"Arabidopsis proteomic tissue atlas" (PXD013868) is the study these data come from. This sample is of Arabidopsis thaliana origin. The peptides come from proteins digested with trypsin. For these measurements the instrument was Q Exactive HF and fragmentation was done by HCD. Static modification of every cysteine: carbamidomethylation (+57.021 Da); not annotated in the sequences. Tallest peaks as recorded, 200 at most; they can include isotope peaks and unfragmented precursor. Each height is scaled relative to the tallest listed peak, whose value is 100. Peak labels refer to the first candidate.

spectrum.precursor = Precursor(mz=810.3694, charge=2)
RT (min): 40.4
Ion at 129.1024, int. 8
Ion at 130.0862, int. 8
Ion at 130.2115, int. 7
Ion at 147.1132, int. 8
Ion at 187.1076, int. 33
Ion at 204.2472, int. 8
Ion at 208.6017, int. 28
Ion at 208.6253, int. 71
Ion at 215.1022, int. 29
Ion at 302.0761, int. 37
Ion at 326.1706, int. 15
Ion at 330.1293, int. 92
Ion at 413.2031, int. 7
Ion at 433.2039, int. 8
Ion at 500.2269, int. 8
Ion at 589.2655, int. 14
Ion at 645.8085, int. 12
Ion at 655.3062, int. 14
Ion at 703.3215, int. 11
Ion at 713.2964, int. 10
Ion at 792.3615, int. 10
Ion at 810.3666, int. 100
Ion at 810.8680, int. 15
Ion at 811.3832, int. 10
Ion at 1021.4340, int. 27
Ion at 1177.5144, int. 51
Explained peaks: -
Rank 1: no peptide assigned
Observed mass: 1618.724 Da